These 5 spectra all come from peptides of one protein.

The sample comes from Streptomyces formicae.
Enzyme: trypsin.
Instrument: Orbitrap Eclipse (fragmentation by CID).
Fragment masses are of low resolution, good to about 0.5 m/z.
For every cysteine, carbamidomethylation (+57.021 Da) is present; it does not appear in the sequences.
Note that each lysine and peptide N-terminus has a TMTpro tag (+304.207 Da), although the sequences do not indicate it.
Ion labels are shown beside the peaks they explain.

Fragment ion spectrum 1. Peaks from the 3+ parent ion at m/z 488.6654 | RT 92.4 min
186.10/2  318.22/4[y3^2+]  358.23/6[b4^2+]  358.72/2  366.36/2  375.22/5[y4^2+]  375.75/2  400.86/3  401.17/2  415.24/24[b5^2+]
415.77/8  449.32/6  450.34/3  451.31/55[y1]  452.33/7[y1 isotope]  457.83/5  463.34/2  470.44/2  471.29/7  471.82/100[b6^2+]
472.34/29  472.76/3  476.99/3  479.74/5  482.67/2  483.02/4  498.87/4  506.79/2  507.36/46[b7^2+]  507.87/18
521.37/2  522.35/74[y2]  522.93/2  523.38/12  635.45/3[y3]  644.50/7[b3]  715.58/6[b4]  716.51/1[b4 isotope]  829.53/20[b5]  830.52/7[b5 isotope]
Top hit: LLLANLAK (prob. 99%)

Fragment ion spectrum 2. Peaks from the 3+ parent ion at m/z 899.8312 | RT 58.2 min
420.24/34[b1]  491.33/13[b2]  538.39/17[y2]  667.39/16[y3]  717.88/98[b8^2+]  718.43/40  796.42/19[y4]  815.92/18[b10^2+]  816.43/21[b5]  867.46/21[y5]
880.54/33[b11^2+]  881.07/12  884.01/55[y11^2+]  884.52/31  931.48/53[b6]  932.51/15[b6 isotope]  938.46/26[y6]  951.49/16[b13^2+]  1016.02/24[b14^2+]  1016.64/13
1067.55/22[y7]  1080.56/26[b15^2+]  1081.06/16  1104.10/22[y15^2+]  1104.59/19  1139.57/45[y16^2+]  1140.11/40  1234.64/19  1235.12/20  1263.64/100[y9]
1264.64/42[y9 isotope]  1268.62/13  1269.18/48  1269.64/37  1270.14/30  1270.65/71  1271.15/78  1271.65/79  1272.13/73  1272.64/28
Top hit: DAPVEDAKPVEAAEESK (prob. 99%)

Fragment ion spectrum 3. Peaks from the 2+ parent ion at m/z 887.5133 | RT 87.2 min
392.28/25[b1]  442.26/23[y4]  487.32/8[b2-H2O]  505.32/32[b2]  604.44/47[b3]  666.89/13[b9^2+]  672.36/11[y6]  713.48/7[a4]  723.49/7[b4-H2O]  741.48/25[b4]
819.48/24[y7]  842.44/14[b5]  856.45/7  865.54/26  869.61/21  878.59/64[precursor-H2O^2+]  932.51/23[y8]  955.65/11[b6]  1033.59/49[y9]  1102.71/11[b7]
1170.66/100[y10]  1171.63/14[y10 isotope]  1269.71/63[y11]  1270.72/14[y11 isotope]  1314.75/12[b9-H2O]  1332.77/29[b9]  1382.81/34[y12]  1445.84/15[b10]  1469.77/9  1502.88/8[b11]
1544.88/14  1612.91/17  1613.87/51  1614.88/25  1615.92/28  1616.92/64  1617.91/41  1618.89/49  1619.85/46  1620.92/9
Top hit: SIVHTLFTEIGPR (prob. 99%)

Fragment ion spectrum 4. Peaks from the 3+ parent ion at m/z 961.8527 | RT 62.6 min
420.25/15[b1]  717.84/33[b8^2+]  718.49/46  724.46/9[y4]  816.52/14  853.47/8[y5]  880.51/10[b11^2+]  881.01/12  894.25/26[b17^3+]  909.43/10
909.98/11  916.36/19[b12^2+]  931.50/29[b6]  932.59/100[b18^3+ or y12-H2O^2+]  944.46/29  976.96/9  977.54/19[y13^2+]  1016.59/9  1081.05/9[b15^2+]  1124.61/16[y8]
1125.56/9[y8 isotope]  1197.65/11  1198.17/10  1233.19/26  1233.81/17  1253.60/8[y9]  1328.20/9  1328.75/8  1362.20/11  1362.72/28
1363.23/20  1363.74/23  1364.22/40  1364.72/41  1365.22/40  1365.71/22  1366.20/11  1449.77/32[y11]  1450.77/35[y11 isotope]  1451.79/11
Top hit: DAPVEDAKPVEAAEESKDA (prob. 99%)

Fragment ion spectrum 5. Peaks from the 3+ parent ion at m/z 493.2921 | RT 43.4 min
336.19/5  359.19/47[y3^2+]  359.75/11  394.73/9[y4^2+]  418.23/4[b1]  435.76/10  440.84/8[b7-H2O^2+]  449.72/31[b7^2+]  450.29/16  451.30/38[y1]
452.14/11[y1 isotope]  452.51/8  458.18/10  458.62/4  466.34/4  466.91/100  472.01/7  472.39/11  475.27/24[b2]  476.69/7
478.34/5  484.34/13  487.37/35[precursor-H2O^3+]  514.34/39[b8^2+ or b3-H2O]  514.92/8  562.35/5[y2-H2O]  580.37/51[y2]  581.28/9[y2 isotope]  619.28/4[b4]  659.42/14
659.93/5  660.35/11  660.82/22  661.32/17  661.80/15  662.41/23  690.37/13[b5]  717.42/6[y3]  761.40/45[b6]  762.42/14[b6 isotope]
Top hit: LGGSAAHEK (prob. 99%)

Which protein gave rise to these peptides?
Large ribosomal subunit protein bL17 (rplQ, A0A291QDQ5).

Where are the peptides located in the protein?
LGGSAAHEK (10-18), LLLANLAK (19-26), SIVHTLFTEIGPR (74-86), DAPVEDAKPVEAAEESK (145-161), DAPVEDAKPVEAAEESKDA (145-163).

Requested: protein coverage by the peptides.
49 of the 163 residues, or 30%.